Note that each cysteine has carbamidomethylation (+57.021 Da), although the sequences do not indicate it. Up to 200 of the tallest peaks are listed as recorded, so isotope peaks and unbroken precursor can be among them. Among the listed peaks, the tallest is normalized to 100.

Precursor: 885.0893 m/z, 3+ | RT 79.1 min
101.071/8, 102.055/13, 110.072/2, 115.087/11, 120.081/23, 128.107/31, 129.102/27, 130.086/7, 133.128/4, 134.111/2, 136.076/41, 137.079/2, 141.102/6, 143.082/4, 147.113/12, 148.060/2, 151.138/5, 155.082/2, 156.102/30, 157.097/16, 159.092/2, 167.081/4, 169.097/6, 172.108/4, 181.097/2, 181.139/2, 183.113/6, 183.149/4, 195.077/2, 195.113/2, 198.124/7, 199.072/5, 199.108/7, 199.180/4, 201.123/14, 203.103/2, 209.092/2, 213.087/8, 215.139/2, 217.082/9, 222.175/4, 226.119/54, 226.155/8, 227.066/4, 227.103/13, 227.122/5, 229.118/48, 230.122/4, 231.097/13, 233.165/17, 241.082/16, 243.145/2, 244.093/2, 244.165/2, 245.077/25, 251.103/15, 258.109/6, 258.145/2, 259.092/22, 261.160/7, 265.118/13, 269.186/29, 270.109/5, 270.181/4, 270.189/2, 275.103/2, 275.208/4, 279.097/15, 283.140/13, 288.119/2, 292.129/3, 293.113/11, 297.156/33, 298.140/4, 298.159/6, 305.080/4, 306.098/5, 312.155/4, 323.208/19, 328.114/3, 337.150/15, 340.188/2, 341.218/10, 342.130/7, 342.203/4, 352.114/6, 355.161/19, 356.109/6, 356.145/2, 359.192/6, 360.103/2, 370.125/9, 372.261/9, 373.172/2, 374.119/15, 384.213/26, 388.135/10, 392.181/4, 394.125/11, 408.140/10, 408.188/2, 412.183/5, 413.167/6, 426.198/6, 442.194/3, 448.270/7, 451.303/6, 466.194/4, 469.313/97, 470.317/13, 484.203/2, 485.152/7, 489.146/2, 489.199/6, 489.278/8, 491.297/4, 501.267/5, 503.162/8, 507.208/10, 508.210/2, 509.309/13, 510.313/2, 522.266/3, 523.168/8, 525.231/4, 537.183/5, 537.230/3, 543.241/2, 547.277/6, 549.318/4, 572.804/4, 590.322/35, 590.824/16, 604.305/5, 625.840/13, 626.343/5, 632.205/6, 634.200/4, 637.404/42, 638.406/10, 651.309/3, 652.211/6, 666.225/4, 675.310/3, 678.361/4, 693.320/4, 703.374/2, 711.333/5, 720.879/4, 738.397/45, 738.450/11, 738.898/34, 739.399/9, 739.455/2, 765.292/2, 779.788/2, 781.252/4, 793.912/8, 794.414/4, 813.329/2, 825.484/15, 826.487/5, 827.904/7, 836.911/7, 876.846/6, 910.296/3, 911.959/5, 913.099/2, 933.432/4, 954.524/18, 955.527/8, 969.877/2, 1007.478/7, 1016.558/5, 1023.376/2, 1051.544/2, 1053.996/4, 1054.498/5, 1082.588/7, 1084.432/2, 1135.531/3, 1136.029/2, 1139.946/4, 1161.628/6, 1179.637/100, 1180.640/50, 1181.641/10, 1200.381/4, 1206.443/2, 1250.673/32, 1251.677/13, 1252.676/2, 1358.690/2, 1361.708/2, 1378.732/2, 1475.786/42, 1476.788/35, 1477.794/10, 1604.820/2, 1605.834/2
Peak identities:
101.071 immonium Q
102.055 immonium E
128.107 a1
129.102 y1-18
130.086 y1-17
136.076 immonium Y
137.079 immonium Y M+1
141.102 internal AP-28
147.113 y1
156.102 b1
169.097 internal AP
181.097 internal TP-18
195.113 internal PP
198.124 internal PQ-28
199.072 internal ES-18
199.108 internal TP
201.123 internal LD-28
209.092 internal EP-18
217.082 internal ES
226.119 internal PQ
226.155 internal PK
227.066 internal DE-18
227.103 internal EP
229.118 internal LD
230.122 internal LD M+1
231.097 internal EE-28
241.082 internal EE-18
245.077 internal DE
251.103 internal DY-28
258.109 internal QE
259.092 internal EE
269.186 b2
270.189 b2 M+1
275.208 y2
279.097 internal DY
297.156 internal PQA
298.159 internal PQA M+1
323.208 internal PPK
337.150 internal EPQ-18
355.161 internal EPQ
356.109 internal DEE-18
356.145 internal EEP
370.125 internal EEE-18
372.261 y3
374.119 internal DEE
384.213 b3
388.135 internal EEE
392.181 internal LDY
394.125 internal DYD
408.140 internal YDE
426.198 internal EPQA
442.194 internal PQES
451.303 y4-18
469.313 y4
470.317 y4 M+1
484.203 internal EEPQ
491.297 internal PAPPK
503.162 internal DEEE
507.208 internal LDYD
508.210 internal LDYD M+1
522.266 internal PQAPQ
523.168 internal DYDE
537.183 internal YDEE
543.241 internal PQEST
547.277 b4
590.322 y11(2+)
590.824 y11(2+) M+1
625.840 y12(2+)
626.343 y12(2+) M+1
637.404 y6
638.406 y6 M+1
651.309 internal PQAPQE
738.397 y14(2+)
738.450 y7
738.898 y14(2+) M+1
739.399 y14(2+) M+2
739.455 y7 M+1
793.912 y15-18(2+)
794.414 y15-18(2+) M+1
825.484 y8
826.487 y8 M+1
954.524 y9
955.527 y9 M+1
1053.996 y19(2+)
1054.498 y19(2+) M+1
1082.588 y10
1135.531 y20(2+)
1136.029 y20(2+) M+1
1161.628 y11-18
1179.637 y11
1180.640 y11 M+1
1181.641 y11 M+2
1250.673 y12
1251.677 y12 M+1
1252.676 y12 M+2
1361.708 y13-17
1378.732 y13
1475.786 y14
1476.788 y14 M+1
1477.794 y14 M+2
1604.820 y15
1605.834 y15 M+1
Best candidate: (ac)-LLDYDEEEEPQAPQESTPAPPKK (confidence 99%)
PTMs: acetylation on the N-terminus | Chemical formula: C116H177N27O44 | Monoisotopic mass: 2652.2443 Da | Matched intensity: 76% | Protein match: ATP-dependent RNA helicase DDX39A (DDX39A, O00148) | Position in protein: 10-32 | Protein's organism: Homo sapiens

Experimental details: Sample origin: Homo sapiens. Sample conditions: material: T lymphocyte nuclei; extract: TiO2 phosphopeptide enrichment; silac mix: resting vs IL-2 stimulated 5 min. Peptide fragmentation: HCD.